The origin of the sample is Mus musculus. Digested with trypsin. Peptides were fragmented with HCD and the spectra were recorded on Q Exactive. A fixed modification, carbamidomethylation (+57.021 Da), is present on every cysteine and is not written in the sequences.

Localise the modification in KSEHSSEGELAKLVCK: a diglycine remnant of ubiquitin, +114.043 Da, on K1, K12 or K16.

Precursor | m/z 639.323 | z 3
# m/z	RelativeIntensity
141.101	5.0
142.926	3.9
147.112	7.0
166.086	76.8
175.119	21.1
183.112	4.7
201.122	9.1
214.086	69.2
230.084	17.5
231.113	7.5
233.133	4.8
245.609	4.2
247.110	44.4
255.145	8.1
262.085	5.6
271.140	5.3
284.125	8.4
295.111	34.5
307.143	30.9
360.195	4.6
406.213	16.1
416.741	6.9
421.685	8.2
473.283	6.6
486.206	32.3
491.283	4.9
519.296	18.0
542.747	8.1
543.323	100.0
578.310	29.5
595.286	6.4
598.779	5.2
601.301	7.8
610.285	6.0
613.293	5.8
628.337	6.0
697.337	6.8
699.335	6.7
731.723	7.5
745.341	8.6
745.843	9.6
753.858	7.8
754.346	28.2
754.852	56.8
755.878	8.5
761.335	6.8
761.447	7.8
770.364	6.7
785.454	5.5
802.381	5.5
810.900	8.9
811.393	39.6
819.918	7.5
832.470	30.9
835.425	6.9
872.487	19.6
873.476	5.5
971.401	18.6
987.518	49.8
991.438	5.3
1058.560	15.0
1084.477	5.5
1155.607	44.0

The modification resides on K12; written in full, KSEHSSEGELAK(gg)LVCK. K12 accounts for y(2) at 307.143, y(3) at 406.213 and y(4) at 519.296, which K16 cannot do. The assignment to K12 agrees with b(9)(2+) at 486.206, y(6) at 832.470 and b(9) at 971.401, while the assignment to K1 does not.

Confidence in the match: 0.99
Identified fragments:
y(1) 147.11
y(2) 307.14
y(3) 406.21
y(6)(2+) 416.74
b(8)(2+) 421.69
y(7)(2+) 473.28
b(9)(2+) 486.21
y(4) 519.30
b(10)(2+) 542.75
b(12)(2+) 699.34
b(13)(2+) 755.88
y(6) 832.47
b(9) 971.40
b(10) 1084.48